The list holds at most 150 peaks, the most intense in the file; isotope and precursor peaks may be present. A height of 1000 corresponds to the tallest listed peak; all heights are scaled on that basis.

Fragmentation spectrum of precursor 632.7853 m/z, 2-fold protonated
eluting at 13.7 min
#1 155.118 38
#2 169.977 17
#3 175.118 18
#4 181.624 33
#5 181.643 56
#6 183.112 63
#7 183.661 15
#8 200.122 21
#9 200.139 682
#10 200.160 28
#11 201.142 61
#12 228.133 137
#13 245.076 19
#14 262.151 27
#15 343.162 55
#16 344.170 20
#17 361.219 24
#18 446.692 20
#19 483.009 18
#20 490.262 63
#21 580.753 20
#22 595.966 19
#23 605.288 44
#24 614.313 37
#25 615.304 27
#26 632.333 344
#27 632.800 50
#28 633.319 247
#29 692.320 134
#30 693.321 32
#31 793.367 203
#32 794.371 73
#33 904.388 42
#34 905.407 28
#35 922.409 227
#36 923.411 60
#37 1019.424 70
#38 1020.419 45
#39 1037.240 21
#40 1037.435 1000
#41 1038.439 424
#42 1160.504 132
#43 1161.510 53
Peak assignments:
ion	m/z
y1	175.118
a2	200.139
a2 iso1	201.142
b2	228.133
internal DE	245.076
y2	262.151
b3	343.162
y3	361.219
y4	490.262
y5	605.288
y6	692.320
y6 iso1	693.321
y7	793.367
y7 iso1	794.371
y8	922.409
y8 iso1	923.411
y9-H2O	1019.424
y9-H2O iso1	1020.419
y9	1037.435
y9 iso1	1038.439
Peptide call: NIDETSDEVSR - 99%
Modifications: none; Elemental formula: C49H81N15O24; Calculated mass: 1263.5579 Da; Precursor mass error: -1.5 ppm; Share of listed intensity explained: 72%; Backbone bonds with an ion: 9 of 10; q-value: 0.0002; Protein: Structural maintenance of chromosomes protein 4 (SMC4, Q12267); Location: 1176-1186; Taxon: Saccharomyces cerevisiae; Observed mass: 1263.556 Da; Peptide ends: one end was not made by the enzyme; Residues whose order the peaks leave open: N1-I2

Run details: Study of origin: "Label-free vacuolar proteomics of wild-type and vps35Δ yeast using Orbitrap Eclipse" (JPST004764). Taxon: Saccharomyces cerevisiae. The sample: strain: BY4741; material: isolated vacuoles; genotype: vps35 deletion; time: stationary phase. For digestion, trypsin was used. Instrument: Orbitrap Eclipse (fragmentation by HCD).